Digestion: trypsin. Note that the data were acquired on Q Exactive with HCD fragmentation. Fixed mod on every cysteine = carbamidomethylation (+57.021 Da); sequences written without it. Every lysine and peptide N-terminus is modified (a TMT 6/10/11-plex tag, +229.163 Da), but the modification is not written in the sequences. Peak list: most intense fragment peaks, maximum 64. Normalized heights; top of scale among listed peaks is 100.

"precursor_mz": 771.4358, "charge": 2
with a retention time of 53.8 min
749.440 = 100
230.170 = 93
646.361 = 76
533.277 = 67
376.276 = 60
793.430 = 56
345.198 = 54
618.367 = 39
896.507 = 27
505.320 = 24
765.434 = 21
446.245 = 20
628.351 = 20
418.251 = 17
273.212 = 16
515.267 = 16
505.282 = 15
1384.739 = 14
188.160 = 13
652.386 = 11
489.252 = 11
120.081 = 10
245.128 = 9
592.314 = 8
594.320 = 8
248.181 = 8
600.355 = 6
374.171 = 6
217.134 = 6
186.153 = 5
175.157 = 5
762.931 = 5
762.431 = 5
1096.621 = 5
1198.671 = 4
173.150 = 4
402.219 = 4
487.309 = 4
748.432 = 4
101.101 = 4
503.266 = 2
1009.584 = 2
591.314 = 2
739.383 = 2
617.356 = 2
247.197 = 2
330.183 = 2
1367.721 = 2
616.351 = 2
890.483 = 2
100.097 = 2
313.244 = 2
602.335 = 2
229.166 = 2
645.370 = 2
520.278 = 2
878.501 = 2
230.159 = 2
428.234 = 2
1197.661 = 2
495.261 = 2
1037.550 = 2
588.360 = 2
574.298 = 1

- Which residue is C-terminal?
  Lysine (K)

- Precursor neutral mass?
  M = (m/z − 1.00728) × 2 = 1540.857 Da.

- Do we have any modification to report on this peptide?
  No.

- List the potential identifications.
    DTSLFPFEK | 0.99

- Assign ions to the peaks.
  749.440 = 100 y4
230.170 = 93 cleaved tag
646.361 = 76 b4
533.277 = 67 b3
376.276 = 60 y1
793.430 = 56 b5
345.198 = 54 b1
618.367 = 39 a4
896.507 = 27 y5
505.320 = 24 y2
765.434 = 21 a5
446.245 = 20 b2
628.351 = 20 b4-H2O
418.251 = 17 a2
273.212 = 16 unknown
515.267 = 16 b3-H2O
505.282 = 15 a3
1384.739 = 14 unknown
188.160 = 13 unknown
652.386 = 11 y3
489.252 = 11 unknown
120.081 = 10 F immonium
245.128 = 9 FP internal
592.314 = 8 unknown
594.320 = 8 unknown
248.181 = 8 unknown
600.355 = 6 unknown
374.171 = 6 PFE internal
217.134 = 6 FP-CO internal
186.153 = 5 unknown
175.157 = 5 unknown
762.931 = 5 parent-H2O++ isotope
762.431 = 5 parent-H2O++
1096.621 = 5 y7
1198.671 = 4 unknown
173.150 = 4 unknown
402.219 = 4 unknown
487.309 = 4 y2-H2O
748.432 = 4 unknown
101.101 = 4 unknown
503.266 = 2 unknown
1009.584 = 2 y6
591.314 = 2 unknown
739.383 = 2 unknown
617.356 = 2 unknown
247.197 = 2 unknown
330.183 = 2 unknown
1367.721 = 2 unknown
616.351 = 2 unknown
890.483 = 2 b6
100.097 = 2 unknown
313.244 = 2 unknown
602.335 = 2 unknown
229.166 = 2 unknown
645.370 = 2 unknown
520.278 = 2 unknown
878.501 = 2 y5-H2O
230.159 = 2 unknown
428.234 = 2 b2-H2O
1197.661 = 2 unknown
495.261 = 2 unknown
1037.550 = 2 b7
588.360 = 2 unknown
574.298 = 1 unknown

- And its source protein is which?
  Large ribosomal subunit protein mL40 (Mrpl40, Q9Z2Q5), residues 165 to 173.

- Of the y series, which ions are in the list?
  y1, y2, y3, y4, y5, y6 and y7.

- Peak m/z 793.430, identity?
  m/z 793.430 represents b5, namely the first 5 residues (DTSLF), charge 1+.

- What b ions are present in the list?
  b1, b2, b3, b4, b5, b6 and b7.